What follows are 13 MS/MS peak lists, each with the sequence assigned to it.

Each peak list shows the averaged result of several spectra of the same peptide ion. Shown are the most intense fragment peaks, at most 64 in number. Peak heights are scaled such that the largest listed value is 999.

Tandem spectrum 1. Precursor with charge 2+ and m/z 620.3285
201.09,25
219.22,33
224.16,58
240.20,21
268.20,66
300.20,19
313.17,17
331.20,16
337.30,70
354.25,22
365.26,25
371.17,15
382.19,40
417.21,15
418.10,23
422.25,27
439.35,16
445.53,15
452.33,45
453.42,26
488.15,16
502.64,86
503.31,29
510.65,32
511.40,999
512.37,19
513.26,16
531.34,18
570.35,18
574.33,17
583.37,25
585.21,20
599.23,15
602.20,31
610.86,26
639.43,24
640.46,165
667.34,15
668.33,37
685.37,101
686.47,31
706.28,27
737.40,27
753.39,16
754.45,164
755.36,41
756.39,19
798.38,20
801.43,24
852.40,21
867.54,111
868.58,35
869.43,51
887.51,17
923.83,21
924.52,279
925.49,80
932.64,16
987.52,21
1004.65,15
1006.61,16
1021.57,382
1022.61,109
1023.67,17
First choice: AFPGLNGMDL(+6)AK, 0.99
Modified residues: a heavy SILAC label on L10; Bond coverage: 7 of 11; From protein: Carbamoyl phosphate synthase small chain (carA, P0A6F1); Location: 149-160; Order not fixed by the main ion series: A1-F2, G7-M8, L10-K12
Annotation:
mz,ion
219.22,b2
337.30,y3
452.33,y4
511.40,y10++
639.43,b7-H2O
640.46,y6
737.40,y7-NH3
754.45,y7
755.36,y7 iso1
867.54,y8
868.58,y8 iso1
924.52,y9
925.49,y9 iso1
1021.57,y10

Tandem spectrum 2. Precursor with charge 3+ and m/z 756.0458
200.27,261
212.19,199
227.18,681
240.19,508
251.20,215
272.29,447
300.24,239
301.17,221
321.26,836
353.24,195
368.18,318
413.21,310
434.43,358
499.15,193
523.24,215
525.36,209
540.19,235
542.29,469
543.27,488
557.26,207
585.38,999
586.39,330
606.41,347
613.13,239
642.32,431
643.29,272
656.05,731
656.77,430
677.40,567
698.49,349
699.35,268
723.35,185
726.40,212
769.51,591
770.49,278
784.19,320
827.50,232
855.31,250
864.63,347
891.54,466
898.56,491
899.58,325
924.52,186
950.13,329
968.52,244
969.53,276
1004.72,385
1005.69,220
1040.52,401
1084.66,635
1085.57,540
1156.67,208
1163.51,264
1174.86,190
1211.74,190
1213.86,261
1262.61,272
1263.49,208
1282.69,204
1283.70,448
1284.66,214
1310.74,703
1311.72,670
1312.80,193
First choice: Q(pyro)QQGDC(cam)PTGHAVITLAGDL(+6)PAK, 0.99
Modified residues: cyclisation to pyroglutamate on Q1, carbamidomethylation on C6 and a heavy SILAC label on L19; Bond coverage: 13 of 21; From protein: O-acetyl-ADP-ribose deacetylase (ymdB, P0A8D6); Location: 55-76; Order not fixed by the main ion series: Q1-Q2, G4-D5, P7-T8, T14-L15, G17-D18, L19-K22
Annotation:
mz,ion
200.27,y2-H2O
212.19,a2
240.19,b2
368.18,b3
434.43,y4
523.24,b5-NH3 or y16+++
540.19,b5
606.41,y6
656.77,y13++
677.40,y7
784.19,y16++
891.54,y9
898.56,b8
899.58,b8 iso1
950.13,y19++
1004.72,y10
1005.69,y10 iso1
1163.51,b11
1174.86,y12
1262.61,b12
1263.49,b12 iso1

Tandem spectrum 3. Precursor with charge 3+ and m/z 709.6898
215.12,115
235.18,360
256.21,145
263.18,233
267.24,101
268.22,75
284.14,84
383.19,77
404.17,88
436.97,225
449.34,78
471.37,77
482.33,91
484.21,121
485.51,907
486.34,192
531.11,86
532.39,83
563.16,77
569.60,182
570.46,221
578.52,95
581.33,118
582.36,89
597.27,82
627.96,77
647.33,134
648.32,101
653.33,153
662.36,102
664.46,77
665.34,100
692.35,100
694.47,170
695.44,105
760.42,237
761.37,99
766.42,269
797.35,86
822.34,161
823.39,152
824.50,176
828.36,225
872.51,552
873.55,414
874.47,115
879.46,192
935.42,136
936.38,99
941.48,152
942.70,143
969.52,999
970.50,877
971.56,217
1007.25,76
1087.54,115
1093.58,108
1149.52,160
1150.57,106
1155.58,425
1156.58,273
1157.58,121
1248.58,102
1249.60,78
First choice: KDEDGNYL(+6)VDVILDEAANK, 0.99
Modified residues: a heavy SILAC label on L8; Bond coverage: 8 of 18; From protein: 6-phosphogluconate dehydrogenase, decarboxylating (gnd, P00350); Location: 242-260; Order not fixed by the main ion series: K1-Y7, E15-K19
Annotation:
mz,ion
471.37,b8++
532.39,y5
578.52,b10++
627.96,b11++
647.33,y6
653.33,y12++
760.42,y7
761.37,y7 iso1
822.34,b7
873.55,y8
874.47,y8 iso1
941.48,b8
1087.54,y10
1155.58,b10
1156.58,b10 iso1

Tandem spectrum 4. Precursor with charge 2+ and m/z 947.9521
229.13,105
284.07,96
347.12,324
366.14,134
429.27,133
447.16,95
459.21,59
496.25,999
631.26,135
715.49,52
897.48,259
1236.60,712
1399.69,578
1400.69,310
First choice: Q(pyro)PSSLYIPESWQSFSR, 0.90
Modified residues: cyclisation to pyroglutamate on Q1; Bond coverage: 3 of 15; From protein: Isochorismate synthase EntC (entC, P0AEJ2); Location: 84-99; Order not fixed by the main ion series: Q1-L5, I7-E9, S10-R16
Annotation:
mz,ion
366.14,b4-NH3
496.25,y4 or b5
631.26,a6
897.48,y7
1236.60,y10
1399.69,y11
1400.69,y11 iso1

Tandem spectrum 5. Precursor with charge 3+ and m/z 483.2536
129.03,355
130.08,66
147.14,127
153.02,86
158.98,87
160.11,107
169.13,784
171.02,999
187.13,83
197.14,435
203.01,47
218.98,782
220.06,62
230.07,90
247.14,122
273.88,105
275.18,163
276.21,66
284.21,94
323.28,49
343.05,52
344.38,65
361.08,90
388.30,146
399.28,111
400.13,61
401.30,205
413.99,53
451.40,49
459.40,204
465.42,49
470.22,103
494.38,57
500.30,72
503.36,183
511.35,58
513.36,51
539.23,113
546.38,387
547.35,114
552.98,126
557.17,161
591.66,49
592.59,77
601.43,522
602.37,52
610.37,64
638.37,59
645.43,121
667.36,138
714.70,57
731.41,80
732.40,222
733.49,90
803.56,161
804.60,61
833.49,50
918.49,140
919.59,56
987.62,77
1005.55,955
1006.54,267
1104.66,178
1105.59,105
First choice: DMPVSDASVSALKK, 0.99
Modified residues: none; Bond coverage: 13 of 13; From protein: Cellulose synthase operon protein C (bcsC, P37650); Location: 227-240; Order not fixed by the main ion series: none
Annotation:
mz,ion
129.03,y1-H2O
147.14,y1
218.98,a2
230.07,b2-NH3 or y4++
247.14,b2
273.88,y5++
275.18,y2
388.30,y3
401.30,y12+++
459.40,y4
494.38,y10-H2O++
503.36,y10++
546.38,y5
547.35,y5 iso1
552.98,y11++
601.43,y12++
645.43,y6
667.36,y13++
732.40,y7
733.49,y7 iso1
803.56,y8
804.60,y8 iso1
918.49,y9
919.59,y9 iso1
987.62,y10-H2O
1005.55,y10
1006.54,y10 iso1
1104.66,y11
1105.59,y11 iso1

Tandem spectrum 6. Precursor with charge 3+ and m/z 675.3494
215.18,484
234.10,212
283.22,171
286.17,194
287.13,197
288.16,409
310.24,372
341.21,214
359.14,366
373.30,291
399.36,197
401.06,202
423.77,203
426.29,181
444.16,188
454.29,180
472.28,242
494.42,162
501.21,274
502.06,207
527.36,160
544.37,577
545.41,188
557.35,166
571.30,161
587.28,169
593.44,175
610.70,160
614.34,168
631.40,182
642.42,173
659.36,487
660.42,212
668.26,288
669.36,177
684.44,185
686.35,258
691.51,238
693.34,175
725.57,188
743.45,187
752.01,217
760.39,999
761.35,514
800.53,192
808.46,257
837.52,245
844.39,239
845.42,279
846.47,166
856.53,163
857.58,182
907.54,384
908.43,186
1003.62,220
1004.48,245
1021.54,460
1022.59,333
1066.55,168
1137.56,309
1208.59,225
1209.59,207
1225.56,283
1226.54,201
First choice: ITIAN(deam)GDIGFNFTDGNLIK, 0.99
Modified residues: deamidation on N5; Bond coverage: 12 of 18; From protein: Uncharacterized protein YaiL (yaiL, P51024); Location: 82-100; Order not fixed by the main ion series: I1-T2, I3-A4, N5-G6, G15-N16, L17-K19
Annotation:
mz,ion
215.18,b2
310.24,b3-H2O
373.30,y3
399.36,b4
454.29,y8++
527.36,y5-NH3
544.37,y5
545.41,y5 iso1
571.30,b6
659.36,y6
660.42,y6 iso1
686.35,b7
743.45,y7-NH3
760.39,y7
761.35,y7 iso1
856.53,b9
907.54,y8
908.43,y8 iso1
1003.62,b10
1004.48,y9-NH3
1021.54,y9
1022.59,y9 iso1
1208.59,y11-NH3
1209.59,y11-NH3 iso1
1225.56,y11
1226.54,y11 iso1

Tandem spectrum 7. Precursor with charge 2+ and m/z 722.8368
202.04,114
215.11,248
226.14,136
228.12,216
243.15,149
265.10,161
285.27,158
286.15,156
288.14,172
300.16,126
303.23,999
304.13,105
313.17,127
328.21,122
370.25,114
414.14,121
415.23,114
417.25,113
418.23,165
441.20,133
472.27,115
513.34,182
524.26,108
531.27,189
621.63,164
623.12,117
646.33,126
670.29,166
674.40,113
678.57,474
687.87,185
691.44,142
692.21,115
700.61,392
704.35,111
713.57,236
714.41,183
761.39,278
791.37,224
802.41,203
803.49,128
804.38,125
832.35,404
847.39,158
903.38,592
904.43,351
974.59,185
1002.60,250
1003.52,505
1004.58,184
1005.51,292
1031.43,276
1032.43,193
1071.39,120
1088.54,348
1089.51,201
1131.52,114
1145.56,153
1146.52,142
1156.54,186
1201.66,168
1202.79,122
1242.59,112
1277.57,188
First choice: DALNQAADDLN(deam)QR, 0.99
Modified residues: deamidation on N11; Bond coverage: 9 of 12; From protein: Cell division protein ZapA (zapA, P0ADS2); Location: 25-37; Order not fixed by the main ion series: D1-L3, Q12-R13
Annotation:
mz,ion
300.16,b3
303.23,y2
414.14,b4
418.23,y3
513.34,y4-H2O
524.26,b5-H2O
531.27,y4
646.33,y5
761.39,y6
832.35,y7
903.38,y8
904.43,y8 iso1
1031.43,y9
1032.43,y9 iso1
1145.56,y10

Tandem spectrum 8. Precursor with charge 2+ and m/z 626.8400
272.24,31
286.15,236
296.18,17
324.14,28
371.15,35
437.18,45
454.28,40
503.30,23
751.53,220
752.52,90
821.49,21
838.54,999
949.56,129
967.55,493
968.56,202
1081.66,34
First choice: GDLESVLDL(+6)TGK, 0.90
Modified residues: a heavy SILAC label on L9; Bond coverage: 3 of 11; From protein: Phenylalanine--tRNA ligase beta subunit (pheT, P07395); Location: 619-630; Order not fixed by the main ion series: G1-L3, V6-K12
Annotation:
mz,ion
286.15,b3
751.53,y7
752.52,y7 iso1
821.49,y8-NH3
838.54,y8
949.56,y9-H2O
967.55,y9
968.56,y9 iso1

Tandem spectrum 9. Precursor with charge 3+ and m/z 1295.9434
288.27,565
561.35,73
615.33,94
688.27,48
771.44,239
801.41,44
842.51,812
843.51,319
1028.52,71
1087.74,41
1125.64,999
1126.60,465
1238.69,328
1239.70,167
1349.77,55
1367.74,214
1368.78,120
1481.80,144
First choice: GEPSEGMLC(cam)SFSELGISDDHSGIIELPADAPIGTDIR, 0.90
Modified residues: carbamidomethylation on C9; Bond coverage: 10 of 36; From protein: Phenylalanine--tRNA ligase beta subunit (pheT, P07395); Location: 112-148; Order not fixed by the main ion series: G1-M7, C9-I24, A28-D29, P31-I32, G33-D35, I36-R37
Annotation:
mz,ion
288.27,y2
561.35,y5
688.27,b7
771.44,y7
801.41,b8
842.51,y8
843.51,y8 iso1
1028.52,y10
1087.74,y21-H2O++
1125.64,y11
1126.60,y11 iso1
1238.69,y12
1239.70,y12 iso1
1349.77,y13-H2O
1367.74,y13
1368.78,y13 iso1

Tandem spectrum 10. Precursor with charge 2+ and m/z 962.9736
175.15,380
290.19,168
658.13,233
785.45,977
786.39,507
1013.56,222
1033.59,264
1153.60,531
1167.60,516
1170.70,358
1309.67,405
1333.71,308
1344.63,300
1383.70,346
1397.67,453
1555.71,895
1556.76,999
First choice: IQQPDGSWDLPDGLIDR, 0.90
Modified residues: none; Bond coverage: 5 of 16; From protein: Probable cyclic di-GMP phosphodiesterase PdeK (pdeK, P37649); Location: 449-465; Order not fixed by the main ion series: I1-Q3, P4-W8, D9-L10, P11-I15
Annotation:
mz,ion
175.15,y1
290.19,y2
785.45,y7
786.39,y7 iso1
1013.56,y9
1555.71,y14
1556.76,y14 iso1

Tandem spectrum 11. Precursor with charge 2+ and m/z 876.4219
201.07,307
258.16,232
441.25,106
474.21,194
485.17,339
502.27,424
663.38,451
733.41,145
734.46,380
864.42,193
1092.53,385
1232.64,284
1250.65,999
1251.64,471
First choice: C(cam)GGNLGTDGSVAYL(+6)FSK, 0.90
Modified residues: carbamidomethylation on C1 and a heavy SILAC label on L14; Bond coverage: 4 of 16; From protein: Probable transcriptional regulatory protein YebC (yebC, P0A8A0); Location: 120-136; Order not fixed by the main ion series: C1-L5, G6-T7, D8-V11, Y13-K17
Annotation:
mz,ion
258.16,b3-NH3
474.21,a5
485.17,b5-NH3
502.27,b5
663.38,y5
734.46,y6
1092.53,y10
1232.64,y12-H2O
1250.65,y12
1251.64,y12 iso1

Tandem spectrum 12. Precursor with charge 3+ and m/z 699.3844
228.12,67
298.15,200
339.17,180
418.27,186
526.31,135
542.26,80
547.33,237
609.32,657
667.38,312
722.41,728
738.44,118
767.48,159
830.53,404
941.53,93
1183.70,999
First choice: QIPAEQVFPGAQGLLEGLTK, 0.90
Modified residues: none; Bond coverage: 6 of 19; From protein: Protease 4 (sppA, P08395); Location: 248-267; Order not fixed by the main ion series: Q1-P3, A4-Q6, V7-F8, P9-Q12, G13-L15, G17-K20
Annotation:
mz,ion
339.17,b3
418.27,y4
547.33,y5
667.38,b6
738.44,a7
830.53,y8
941.53,y9-NH3
1183.70,y12

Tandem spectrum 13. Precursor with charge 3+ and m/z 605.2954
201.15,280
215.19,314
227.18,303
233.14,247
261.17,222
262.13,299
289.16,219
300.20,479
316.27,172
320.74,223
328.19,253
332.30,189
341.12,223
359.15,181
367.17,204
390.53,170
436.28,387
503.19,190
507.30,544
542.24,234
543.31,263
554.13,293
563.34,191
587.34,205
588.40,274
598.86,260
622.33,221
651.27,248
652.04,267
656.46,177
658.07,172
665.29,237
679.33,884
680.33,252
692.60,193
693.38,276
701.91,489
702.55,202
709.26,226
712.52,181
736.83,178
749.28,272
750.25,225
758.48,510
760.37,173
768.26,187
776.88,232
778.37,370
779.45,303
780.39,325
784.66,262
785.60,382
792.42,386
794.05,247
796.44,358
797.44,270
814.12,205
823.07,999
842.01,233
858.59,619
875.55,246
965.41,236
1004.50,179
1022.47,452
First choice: ELTN(deam)HSLPEIGDAFGGR, 0.90
Modified residues: deamidation on N4; Bond coverage: 7 of 16; From protein: Chromosomal replication initiator protein DnaA (dnaA, P03004); Location: 416-432; Order not fixed by the main ion series: E1-L7, P8-E9, G15-R17
Annotation:
mz,ion
215.19,a2
289.16,y3
316.27,a3
436.28,y4
507.30,y5
622.33,y6
665.29,b6-H2O
679.33,y7
680.33,y7 iso1
778.37,b7-H2O
792.42,y8
796.44,b7
1004.50,b9-H2O
1022.47,b9

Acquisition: The analysed material came from Escherichia coli. Precursor fragmentation: HCD. The fragment scans are low resolution (about ±0.5 m/z).